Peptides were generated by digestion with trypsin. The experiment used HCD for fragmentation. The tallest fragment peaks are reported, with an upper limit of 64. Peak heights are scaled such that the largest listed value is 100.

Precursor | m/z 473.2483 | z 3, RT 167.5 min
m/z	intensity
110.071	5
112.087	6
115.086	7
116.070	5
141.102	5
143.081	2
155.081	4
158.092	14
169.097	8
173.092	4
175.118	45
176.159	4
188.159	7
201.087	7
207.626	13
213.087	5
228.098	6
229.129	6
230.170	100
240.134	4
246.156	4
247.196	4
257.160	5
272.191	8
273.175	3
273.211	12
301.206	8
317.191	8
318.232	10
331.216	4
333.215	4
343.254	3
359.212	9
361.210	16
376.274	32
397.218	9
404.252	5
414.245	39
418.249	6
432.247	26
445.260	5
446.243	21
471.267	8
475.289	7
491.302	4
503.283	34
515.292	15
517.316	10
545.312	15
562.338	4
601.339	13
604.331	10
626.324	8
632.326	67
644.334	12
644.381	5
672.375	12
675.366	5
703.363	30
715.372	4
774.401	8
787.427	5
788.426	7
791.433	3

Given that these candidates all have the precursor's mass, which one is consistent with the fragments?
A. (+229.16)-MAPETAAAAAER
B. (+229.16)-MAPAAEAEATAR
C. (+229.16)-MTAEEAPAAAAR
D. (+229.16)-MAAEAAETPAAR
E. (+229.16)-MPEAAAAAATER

(D)
b and y ion matches: 4 for A, 5 for B, 4 for C, 14 for D and 2 for E.

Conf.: 0.99
Annotation: 112.087 R-NH3 immonium; 115.086 int AA-CO; 141.102 int PA-CO; 143.081 int AA; 158.092 y1-NH3; 169.097 int PA; 173.092 int AE-CO; 175.118 y1; 201.087 int AE; 207.626 y4^2; 229.129 y2-NH3; 230.170 whole tag; 240.134 int PAA; 246.156 y2; 317.191 y3; 333.215 a1; 361.210 b1; 397.218 y4-NH3; 404.252 a2; 414.245 y4; 432.247 b2; 475.289 a3; 503.283 b3; 515.292 y5; 604.331 a4; 626.324 y6-H2O; 632.326 b4; 644.334 y6; 675.366 a5; 703.363 b5; 715.372 y7; 774.401 b6